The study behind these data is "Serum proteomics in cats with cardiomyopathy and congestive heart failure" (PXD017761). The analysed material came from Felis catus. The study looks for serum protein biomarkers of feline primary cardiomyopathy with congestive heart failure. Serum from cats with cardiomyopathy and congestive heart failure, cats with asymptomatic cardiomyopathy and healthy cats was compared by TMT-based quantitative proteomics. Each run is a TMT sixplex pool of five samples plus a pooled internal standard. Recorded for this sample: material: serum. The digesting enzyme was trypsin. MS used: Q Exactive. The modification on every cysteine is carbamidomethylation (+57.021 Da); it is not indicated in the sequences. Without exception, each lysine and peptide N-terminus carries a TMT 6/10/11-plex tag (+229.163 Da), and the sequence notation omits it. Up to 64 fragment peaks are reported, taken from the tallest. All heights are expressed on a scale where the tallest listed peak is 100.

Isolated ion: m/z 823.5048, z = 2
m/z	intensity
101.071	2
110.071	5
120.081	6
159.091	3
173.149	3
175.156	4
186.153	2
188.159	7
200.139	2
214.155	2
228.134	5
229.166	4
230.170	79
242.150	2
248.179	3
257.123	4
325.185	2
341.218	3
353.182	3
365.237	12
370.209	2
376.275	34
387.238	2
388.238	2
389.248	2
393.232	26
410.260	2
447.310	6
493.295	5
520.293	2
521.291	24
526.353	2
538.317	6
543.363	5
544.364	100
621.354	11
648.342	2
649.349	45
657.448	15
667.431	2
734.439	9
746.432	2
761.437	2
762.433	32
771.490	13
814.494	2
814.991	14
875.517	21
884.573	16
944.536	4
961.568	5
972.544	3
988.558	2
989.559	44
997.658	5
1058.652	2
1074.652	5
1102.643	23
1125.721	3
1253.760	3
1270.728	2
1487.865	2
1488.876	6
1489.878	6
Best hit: YQQILNIPAK
ID confidence: high
Modified residues: only the fixed ones
Formula: C71[13C]8H130N16[15N]2O19
Calculated mass: 1644.9969 Da
Matched intensity: 85%
Cleavages seen: 9 of 9
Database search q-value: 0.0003
From protein: Complement C3 (C3, A0ABI8ASK7)
Precursor neutral mass: 1644.995 Da
Residues the ladder does not order: none
Assignments:
| m/z | ion |
|---|---|
| 376.275 | y1 |
| 447.310 | y2 |
| 544.364 | y3 |
| 657.448 | y4 |
| 771.490 | y5 |
| 884.573 | y6 |
| 997.658 | y7 |
| 1125.721 | y8 |
| 393.232 | b1 |
| 521.291 | b2 |
| 649.349 | b3 |
| 762.433 | b4 |
| 875.517 | b5 |
| 989.559 | b6 |
| 1102.643 | b7 |
| 1270.728 | b9 |
| 526.353 | y3-H2O |
| 365.237 | a1 |
| 493.295 | a2 |
| 621.354 | a3 |
| 734.439 | a4 |
| 961.568 | a6 |
| 1074.652 | a7 |
| 814.494 | prec-H2O^2+ |
| 814.991 | prec-NH3^2+ |
| 200.139 | LN-CO internal |
| 214.155 | QI-CO internal |
| 228.134 | LN internal |
| 242.150 | QI internal |
| 257.123 | QQ internal |
| 325.185 | NIP internal |
| 341.218 | ILN internal |
| 370.209 | QQI internal |
| 101.071 | Q immonium |
| 230.170 | whole tag |